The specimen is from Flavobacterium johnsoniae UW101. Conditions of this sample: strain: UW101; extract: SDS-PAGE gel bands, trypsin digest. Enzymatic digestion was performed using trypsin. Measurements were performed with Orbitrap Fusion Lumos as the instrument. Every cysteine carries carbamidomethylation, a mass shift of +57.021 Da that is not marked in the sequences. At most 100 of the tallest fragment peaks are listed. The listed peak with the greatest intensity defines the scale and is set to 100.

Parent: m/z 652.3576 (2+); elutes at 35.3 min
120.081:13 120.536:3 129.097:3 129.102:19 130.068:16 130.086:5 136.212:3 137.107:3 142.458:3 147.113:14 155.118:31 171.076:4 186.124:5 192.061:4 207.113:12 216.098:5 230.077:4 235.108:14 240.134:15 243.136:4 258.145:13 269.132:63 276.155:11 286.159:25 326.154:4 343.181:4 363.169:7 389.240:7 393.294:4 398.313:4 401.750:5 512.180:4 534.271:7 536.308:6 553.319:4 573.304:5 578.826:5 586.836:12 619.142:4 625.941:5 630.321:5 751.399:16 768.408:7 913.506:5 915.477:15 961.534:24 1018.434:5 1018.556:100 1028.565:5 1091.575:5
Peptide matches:
1) (+26)-MKGPISQFIEK | 0.85
Mods: an acetaldehyde adduct on the N-terminus | Monoisotopic mass: 1302.7006 Da | Matched intensity: 70% | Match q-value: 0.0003 | From protein: Deoxyhypusine synthase (Fjoh_2810, A5FG35) | Species: Flavobacterium johnsoniae | Measured neutral mass: 1302.701 Da
Annotated peaks:
147.113,y1
276.155,y2
389.240,y3
536.308,y4
751.399,y6
961.534,y8
1018.556,y9
286.159,b2
343.181,b3
553.319,b5
768.408,b7
915.477,b8
1028.565,b9
129.102,y1-H2O
130.086,y1-NH3
258.145,y2-H2O
269.132,b2-NH3
326.154,b3-NH3
130.068,a1
186.124,internal-KG
216.098,internal-SQ
243.136,internal-IE
363.169,internal-SQF
573.304,internal-PISQF
120.081,F immonium